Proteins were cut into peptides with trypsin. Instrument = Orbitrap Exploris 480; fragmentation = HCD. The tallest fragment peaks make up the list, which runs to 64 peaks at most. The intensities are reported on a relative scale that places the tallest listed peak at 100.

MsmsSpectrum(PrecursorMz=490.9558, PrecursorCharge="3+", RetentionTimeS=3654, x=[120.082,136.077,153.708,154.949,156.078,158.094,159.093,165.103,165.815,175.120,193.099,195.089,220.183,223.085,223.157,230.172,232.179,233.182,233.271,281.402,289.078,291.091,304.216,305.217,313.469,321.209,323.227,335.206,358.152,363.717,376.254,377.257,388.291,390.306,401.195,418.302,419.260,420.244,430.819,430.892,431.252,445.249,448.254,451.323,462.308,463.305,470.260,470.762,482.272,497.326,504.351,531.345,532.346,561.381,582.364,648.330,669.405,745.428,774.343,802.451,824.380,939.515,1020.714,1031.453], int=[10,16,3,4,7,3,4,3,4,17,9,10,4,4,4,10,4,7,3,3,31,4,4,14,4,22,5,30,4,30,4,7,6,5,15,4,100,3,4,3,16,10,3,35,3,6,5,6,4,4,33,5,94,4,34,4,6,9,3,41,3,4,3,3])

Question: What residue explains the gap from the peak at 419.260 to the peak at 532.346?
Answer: Spacing 113.086 -> leucine or isoleucine (L/I), residue mass 113.084.

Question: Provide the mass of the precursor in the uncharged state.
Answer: Multiplying (m/z − 1.00728) by 3 gives a neutral mass of 1469.846 Da.

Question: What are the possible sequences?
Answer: (tmtpro)-NIHGYMK(tmtpro) - 99%

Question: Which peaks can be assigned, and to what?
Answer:
- Y immonium, 136.077
- internal-HG, 195.089
- cleaved tag, 305.217
- b3(2+), 335.206
- internal-HGY, 358.152
- b4(2+), 363.717
- b1, 419.260
- b5(2+), 445.249
- y1, 451.323
- y5(2+), 470.260
- a2, 504.351
- b2, 532.346
- y2, 582.364
- b3, 669.405
- y3, 745.428
- y4, 802.451
- y5, 939.515

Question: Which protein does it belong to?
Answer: DNA repair protein RAD50 (Rad50, P70388), residues 953 to 959.